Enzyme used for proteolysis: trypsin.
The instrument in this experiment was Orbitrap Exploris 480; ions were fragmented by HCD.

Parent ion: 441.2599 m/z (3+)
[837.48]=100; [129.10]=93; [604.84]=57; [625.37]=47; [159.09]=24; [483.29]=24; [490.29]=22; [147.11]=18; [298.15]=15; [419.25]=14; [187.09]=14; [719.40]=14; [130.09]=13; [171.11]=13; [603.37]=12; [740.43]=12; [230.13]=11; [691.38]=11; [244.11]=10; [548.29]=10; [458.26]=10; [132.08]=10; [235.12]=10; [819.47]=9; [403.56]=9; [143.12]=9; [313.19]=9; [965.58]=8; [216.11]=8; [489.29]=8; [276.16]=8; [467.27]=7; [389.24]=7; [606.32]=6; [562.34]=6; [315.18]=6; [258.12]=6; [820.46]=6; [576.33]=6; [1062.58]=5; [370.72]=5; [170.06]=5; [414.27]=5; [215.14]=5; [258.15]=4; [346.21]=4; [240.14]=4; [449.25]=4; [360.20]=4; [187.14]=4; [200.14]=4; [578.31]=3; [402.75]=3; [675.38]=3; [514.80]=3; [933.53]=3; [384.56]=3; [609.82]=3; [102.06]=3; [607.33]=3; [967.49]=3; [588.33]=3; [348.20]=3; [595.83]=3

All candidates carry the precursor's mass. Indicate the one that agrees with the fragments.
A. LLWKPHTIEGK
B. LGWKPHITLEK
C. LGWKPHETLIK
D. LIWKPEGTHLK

LGWKPHITLEK, labeled B. The counts of b and y ions that match are 3 for A, 19 for B, 16 for C and 4 for D.

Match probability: 0.99
Assigned peaks: 147.11: y1, 276.16: y2, 389.24: y3, 490.29: y4, 603.37: y5, 740.43: y6, 370.72: y6^2, 837.48: y7, 419.25: y7^2, 965.58: y8, 483.29: y8^2, 576.33: y9^2, 384.56: y9^3, 604.84: y10^2, 403.56: y10^3, 171.11: b2, 719.40: b6, 360.20: b6^2, 933.53: b8, 467.27: b8^2, 588.33: b10^2, 129.10: y1-H2O, 130.09: y1-NH3, 819.47: y7-H2O, 820.46: y7-NH3, 595.83: y10-H2O^2, 458.26: b8-H2O^2, 514.80: b9-H2O^2, 143.12: a2, 187.14: internal IT-CO, 215.14: internal IT, 216.11: internal GW-CO, 235.12: internal PH, 244.11: internal GW, 315.18: internal WK, 348.20: internal PHI, 449.25: internal PHIT, 562.34: internal PHITL, 691.38: internal PHITLE, 102.06: imm E, 159.09: imm W